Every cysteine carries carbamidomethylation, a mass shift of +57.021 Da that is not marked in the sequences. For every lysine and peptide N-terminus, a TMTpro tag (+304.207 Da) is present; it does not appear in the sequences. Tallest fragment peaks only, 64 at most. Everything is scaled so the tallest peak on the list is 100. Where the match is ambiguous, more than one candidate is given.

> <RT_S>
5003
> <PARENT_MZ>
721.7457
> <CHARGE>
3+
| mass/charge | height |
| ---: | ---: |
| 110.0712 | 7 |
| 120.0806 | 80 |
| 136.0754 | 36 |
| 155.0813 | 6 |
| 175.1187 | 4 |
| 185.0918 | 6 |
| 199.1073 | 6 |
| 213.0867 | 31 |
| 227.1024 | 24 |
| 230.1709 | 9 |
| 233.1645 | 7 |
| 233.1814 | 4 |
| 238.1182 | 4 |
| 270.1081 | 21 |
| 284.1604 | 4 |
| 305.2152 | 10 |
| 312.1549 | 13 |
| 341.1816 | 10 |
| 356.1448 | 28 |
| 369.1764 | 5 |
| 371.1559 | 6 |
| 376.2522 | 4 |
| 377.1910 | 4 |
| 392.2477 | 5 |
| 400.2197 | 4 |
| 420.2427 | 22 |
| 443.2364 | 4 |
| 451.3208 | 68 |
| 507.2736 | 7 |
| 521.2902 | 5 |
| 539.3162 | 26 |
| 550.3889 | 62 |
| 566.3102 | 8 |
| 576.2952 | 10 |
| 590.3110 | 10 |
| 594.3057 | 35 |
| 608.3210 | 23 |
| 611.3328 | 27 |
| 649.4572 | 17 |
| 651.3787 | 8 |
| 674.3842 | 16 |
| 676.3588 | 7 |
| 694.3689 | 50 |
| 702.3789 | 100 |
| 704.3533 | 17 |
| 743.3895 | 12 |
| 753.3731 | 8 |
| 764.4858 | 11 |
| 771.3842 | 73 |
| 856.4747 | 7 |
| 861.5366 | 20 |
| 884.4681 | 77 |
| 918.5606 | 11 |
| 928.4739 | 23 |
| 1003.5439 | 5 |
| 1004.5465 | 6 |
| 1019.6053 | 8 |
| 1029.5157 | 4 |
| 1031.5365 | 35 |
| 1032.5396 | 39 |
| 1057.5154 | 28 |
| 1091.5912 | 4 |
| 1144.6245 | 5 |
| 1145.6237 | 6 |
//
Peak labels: 120.0806 imm. F | 884.4681 b(5) | 771.3842 b(4) | 451.3208 y(1) | 550.3889 y(2) | 1032.5396 b(6) isotope | 136.0754 imm. Y | 1031.5365 b(6) | 213.0867 internal PD | 608.3210 b(3) | 420.2427 b(1) | 270.1081 internal GPD | 861.5366 y(5) | 649.4572 y(3) | 312.1549 internal PDV | 743.3895 a(4) | 918.5606 y(6) | 764.4858 y(4) | 590.3110 b(3)-H2O | 305.2152 tag ion | 1019.6053 y(7) | 753.3731 b(4)-H2O | 856.4747 a(5) | 1004.5465 a(6) isotope | 185.0918 internal PD-CO | 371.1559 internal TGPD | 155.0813 internal GP | 1145.6237 b(7) isotope | 392.2477 a(1) | 369.1764 internal GPDV | 1003.5439 a(6) | 1144.6245 b(7) | 521.2902 b(2)
Leading candidate: DTSYLFITGPDVVK
Assignment confidence: 99%
Runners-up: none found
Molecular formula: C88[13C]14H161N17[15N]4O29
Error: +1.5 ppm
Matched intensity: 60%
Backbone bonds with an ion: 13 of 13
Precursor neutral mass: 2162.215 Da

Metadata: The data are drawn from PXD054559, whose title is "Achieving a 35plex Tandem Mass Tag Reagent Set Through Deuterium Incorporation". The biological material was derived from Homo sapiens. Sample conditions: material: cells. Protease: trypsin. Ion dissociation was performed by HCD.